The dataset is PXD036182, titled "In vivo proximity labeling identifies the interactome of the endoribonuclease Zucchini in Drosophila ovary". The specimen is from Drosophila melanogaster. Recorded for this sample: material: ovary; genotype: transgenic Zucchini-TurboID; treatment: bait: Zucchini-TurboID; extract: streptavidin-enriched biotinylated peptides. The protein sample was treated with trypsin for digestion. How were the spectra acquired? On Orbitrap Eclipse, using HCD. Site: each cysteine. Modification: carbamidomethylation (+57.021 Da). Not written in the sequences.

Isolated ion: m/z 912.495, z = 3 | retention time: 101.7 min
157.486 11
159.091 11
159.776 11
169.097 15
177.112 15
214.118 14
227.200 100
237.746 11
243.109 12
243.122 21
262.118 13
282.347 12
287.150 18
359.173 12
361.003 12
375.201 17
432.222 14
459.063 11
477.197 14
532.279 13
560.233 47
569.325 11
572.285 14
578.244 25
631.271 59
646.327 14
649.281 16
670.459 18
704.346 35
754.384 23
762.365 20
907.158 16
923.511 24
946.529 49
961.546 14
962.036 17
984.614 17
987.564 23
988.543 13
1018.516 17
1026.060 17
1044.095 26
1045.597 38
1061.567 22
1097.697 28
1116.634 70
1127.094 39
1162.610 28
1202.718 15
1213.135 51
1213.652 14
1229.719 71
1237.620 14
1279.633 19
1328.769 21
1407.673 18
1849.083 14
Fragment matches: 946.529 (y_8), 1045.597 (y_9), 1116.634 (y_10), 1229.719 (y_11), 923.511 (y_17²⁺), 987.564 (y_18²⁺), 1044.095 (y_19²⁺), 477.197 (b_4), 578.244 (b_5), 649.281 (b_6), 762.365 (b_7), 1018.516 (b_10), 1279.633 (b_12), 704.346 (b_13²⁺), 560.233 (b_5-H2O), 631.271 (b_6-H2O), 243.109 (internal NQ), 262.118 (internal FN)
Best candidate: (-17.03)-QTTYTALKGAFNQVLAVLTRVSQDK - near certain
Modified residues: cyclisation to pyroglutamate on the N-terminus; Formula: C122H199N33O38; Intensity explained: 43%; Backbone bonds with an ion: 12 of 24; Measured neutral mass: 2734.463 Da